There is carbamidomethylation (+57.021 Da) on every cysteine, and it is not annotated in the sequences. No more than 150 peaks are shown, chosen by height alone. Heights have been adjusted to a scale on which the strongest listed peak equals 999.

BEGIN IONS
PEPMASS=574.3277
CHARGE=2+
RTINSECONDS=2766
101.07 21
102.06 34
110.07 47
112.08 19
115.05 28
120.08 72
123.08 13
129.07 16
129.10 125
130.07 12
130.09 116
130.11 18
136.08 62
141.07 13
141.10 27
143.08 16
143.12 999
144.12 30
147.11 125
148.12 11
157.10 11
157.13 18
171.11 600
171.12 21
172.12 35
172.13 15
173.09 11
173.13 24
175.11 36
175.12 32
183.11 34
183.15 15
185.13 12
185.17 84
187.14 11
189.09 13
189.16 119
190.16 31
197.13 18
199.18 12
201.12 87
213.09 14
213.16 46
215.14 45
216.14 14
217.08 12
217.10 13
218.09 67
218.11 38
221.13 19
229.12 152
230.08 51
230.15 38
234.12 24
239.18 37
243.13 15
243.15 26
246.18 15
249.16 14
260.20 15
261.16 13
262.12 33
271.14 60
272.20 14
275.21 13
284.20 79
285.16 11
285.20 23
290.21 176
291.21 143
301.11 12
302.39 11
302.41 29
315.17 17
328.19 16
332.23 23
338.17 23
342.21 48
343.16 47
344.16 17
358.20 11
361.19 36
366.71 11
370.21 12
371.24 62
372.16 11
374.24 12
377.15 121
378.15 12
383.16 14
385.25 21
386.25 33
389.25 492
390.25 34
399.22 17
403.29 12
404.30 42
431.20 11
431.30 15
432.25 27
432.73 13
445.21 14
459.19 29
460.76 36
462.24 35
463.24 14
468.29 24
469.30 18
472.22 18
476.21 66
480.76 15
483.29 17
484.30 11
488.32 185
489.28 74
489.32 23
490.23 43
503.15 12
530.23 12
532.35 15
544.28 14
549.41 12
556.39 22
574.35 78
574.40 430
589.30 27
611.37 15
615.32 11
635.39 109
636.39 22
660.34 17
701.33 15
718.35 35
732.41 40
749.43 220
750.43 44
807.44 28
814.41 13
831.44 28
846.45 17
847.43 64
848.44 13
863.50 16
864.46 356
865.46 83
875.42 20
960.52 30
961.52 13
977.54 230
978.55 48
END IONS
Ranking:
1) AVIDNFVK[+114.0429]K 99%
Mods: a diglycine remnant of ubiquitin on K8; Elemental formula: C52H86N14O15; Monoisotopic mass: 1146.6397 Da; Precursor error: +1.0 ppm; Intensity explained: 65%; Bonds covered: 7 of 8; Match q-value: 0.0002; Taxon: Homo sapiens
Fragment assignments:
- 120.08: immonium F
- 129.10: y1-H2O
- 130.09: y1-NH3
- 130.11: y1-H2O isotope
- 143.12: a2
- 144.12: a2 isotope
- 147.11: y1
- 148.12: y1 isotope
- 171.11: b2
- 172.12: b2 isotope
- 185.17: internal VI-CO
- 201.12: internal ID-CO
- 213.16: internal VI
- 229.12: internal ID
- 230.08: internal DN
- 234.12: internal NF-CO
- 262.12: internal NF
- 284.20: b3
- 285.20: b3 isotope
- 328.19: internal VID
- 342.21: internal VK[+114.0429]
- 343.16: internal IDN
- 344.16: internal IDN isotope
- 361.19: internal NFV
- 366.71: y5-NH3++
- 371.24: y2-H2O
- 377.15: internal DNF
- 378.15: internal DNF isotope
- 389.25: y2
- 390.25: y2 isotope
- 399.22: b4
- 432.73: y6++
- 476.21: internal DNFV
- 480.76: y7-NH3++
- 488.32: y3
- 489.28: y7++
- 489.32: y3 isotope
- 490.23: internal IDNF
- 635.39: y4
- 636.39: y4 isotope
- 660.34: b6
- 732.41: y5-NH3
- 749.43: y5
- 750.43: y5 isotope
- 846.45: y6-H2O
- 847.43: y6-NH3
- 848.44: y6-NH3 isotope
- 864.46: y6
- 865.46: y6 isotope
- 960.52: y7-NH3
- 961.52: y7-NH3 isotope
- 977.54: y7
- 978.55: y7 isotope

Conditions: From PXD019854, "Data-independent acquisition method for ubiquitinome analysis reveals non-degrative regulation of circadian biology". The sample material stems from Homo sapiens. Sample conditions: strain: U2OS; material: cells; treatment: MG132 (proteasome inhibitor); dose: 10 µM; time: 4 h; medium: DMEM with 10% fetal bovine serum; extract: diGly (K-ε-GG) antibody enrichment; fraction: pool P1. Digestion: trypsin. MS instrument: Q Exactive | fragmentation: HCD.